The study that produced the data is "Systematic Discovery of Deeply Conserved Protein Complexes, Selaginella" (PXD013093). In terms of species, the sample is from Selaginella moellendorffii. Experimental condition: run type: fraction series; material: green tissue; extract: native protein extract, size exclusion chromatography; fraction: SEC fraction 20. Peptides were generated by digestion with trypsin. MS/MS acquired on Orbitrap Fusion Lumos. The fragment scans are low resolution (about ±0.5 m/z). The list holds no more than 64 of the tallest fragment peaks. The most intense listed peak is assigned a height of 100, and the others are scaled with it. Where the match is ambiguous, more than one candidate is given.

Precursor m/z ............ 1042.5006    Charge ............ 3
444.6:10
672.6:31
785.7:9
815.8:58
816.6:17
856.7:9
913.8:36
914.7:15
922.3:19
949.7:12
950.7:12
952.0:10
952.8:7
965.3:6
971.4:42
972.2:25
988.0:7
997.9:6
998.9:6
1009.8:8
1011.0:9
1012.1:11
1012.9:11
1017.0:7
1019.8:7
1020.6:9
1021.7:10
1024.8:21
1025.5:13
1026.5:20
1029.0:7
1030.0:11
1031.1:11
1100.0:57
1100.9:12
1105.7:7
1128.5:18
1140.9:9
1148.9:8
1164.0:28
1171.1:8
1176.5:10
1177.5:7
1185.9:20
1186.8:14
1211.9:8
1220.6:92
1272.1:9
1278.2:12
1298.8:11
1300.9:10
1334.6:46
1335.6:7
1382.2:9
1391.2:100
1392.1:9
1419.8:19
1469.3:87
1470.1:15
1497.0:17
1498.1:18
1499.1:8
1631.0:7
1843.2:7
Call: LWAVIADEMGVDPVPFDGESFNLESLM[Oxidation]K (90%)
Formula: C141H213N31O45S2 | Monoisotopic mass: 3124.4773 Da | Explained intensity: 15% | Protein match: PRISE-like Rossmann-fold domain-containing protein (SELMODRAFT_160458, D8T2R3) | Position in protein: 259-286 | Taxon: Selaginella moellendorffii | Order not shown by the fragments: L1-I5, A6-G10, P13-V14, P15-E19, S20-K28
Annotated peaks:
815.8 y14²⁺
913.8 y16²⁺
971.4 y17²⁺
1020.6 y18²⁺
1021.7 b19²⁺
1105.7 y20-H2O²⁺
1272.1 y23²⁺